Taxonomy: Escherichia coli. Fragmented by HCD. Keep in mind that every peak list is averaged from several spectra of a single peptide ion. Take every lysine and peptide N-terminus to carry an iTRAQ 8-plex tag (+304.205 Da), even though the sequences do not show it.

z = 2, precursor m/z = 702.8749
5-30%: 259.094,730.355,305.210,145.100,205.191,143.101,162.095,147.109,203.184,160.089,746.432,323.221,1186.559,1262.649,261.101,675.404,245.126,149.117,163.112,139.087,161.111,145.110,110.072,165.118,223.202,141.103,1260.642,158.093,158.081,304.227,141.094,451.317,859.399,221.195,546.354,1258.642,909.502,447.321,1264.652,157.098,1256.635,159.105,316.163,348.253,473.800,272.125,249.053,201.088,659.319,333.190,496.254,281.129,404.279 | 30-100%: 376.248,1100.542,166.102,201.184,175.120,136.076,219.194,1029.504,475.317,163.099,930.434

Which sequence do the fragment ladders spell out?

The precursor at m/z 702.8749, charge 2+, has a neutral mass of 1403.735 Da.

y ladder, starting at 19.018 for water plus a proton, read from the C-terminus:
y1 175.120: +156.102 = R
y3 333.190: +158.070 = a gap that may be A + S, or G + T (this step gives no order)
y4 496.254: +163.064 = Y
y5 659.319: +163.065 = Y
y6 730.355: +71.036 = A
y7 859.399: +129.044 = E
y8 930.434: +71.035 = A
y9 1029.504: +99.070 = V
Interval from the last y ion to the full peptide (MH+): 375.24 = A with the terminal +304.21

From a start of one proton (1.007), the b ions read from the N-terminal end:
b1 376.248: +375.241 = A with the terminal +304.21
b2 475.317: +99.069 = V
b3 546.354: +71.037 = A
b4 675.404: +129.050 = E
b5 746.432: +71.028 = A
b6 909.502: +163.070 = Y

From these steps alone: AVAEAYY<158.070>R.

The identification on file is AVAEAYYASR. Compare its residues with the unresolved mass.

AS weighs 158.069, for the gap of 158.070.
Total: 1403.735 Da calculated, 1403.735 Da from the precursor.

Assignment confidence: very high
Annotated peaks: 136.076: imm. Y | 158.093: y1-NH3 | 175.120: y1 | 245.126: y2-NH3 | 272.125: AEA internal | 305.210: whole tag | 316.163: y3-NH3 | 333.190: y3 | 348.253: a1 | 376.248: b1 | 447.321: a2 | 475.317: b2 | 496.254: y4 | 546.354: b3 | 659.319: y5 | 675.404: b4 | 730.355: y6 | 746.432: b5 | 859.399: y7 | 909.502: b6 | 930.434: y8 | 1029.504: y9